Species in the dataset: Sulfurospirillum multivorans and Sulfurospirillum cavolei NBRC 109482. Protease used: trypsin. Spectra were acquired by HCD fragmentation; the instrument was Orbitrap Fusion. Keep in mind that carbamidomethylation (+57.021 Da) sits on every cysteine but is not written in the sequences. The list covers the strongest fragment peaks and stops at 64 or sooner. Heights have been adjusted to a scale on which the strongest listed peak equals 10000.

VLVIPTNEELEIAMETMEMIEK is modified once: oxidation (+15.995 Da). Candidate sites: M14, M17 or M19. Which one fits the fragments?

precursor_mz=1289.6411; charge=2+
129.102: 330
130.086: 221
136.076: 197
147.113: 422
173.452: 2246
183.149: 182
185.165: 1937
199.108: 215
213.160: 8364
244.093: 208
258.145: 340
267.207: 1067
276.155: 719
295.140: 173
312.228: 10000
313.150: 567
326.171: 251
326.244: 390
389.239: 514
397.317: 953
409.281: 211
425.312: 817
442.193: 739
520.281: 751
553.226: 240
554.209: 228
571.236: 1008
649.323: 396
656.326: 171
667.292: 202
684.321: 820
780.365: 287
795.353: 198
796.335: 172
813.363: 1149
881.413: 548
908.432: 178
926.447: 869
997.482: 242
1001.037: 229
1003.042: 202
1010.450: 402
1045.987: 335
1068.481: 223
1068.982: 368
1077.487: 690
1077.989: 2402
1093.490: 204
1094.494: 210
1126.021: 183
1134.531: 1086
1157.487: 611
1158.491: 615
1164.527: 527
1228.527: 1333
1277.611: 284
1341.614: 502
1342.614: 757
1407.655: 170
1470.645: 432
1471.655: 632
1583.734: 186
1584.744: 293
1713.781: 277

Position of the modification: M14. Written out: VLVIPTNEELEIAM(+15.99)ETMEMIEK. The modification must be on M14, not on M17, to fit y6 at 780.365, y7 at 881.413 and y8 at 1010.450. y4 at 520.281, y7 at 881.413 and y8 at 1010.450 can be explained by M14 but not by M19.

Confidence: confident
Peak annotations:
147.11  y1
276.16  y2
389.24  y3
520.28  y4
649.32  y5
780.37  y6
881.41  y7
1010.45  y8
1157.49  y9
1228.53  y10
1341.61  y11
1470.65  y12
1583.73  y13
1077.49  y18(2+)
213.16  b2
312.23  b3
425.31  b4
129.10  y1-H2O
130.09  y1-NH3
258.15  y2-H2O
1093.49  y9-CH4SO
1164.53  y10-CH4SO
1277.61  y11-CH4SO
1068.48  y18-H2O(2+)
1068.98  y18-NH3(2+)
185.17  a2
397.32  a4
199.11  PT internal
244.09  NE internal
295.14  PTN-H2O internal
313.15  PTN internal
326.24  LVI internal
442.19  PTNE internal
571.24  PTNEE internal
684.32  PTNEEL internal
1094.49  y9-CH4SO 13C
1158.49  y9 13C
1342.61  y11 13C
1471.66  y12 13C
1584.74  y13 13C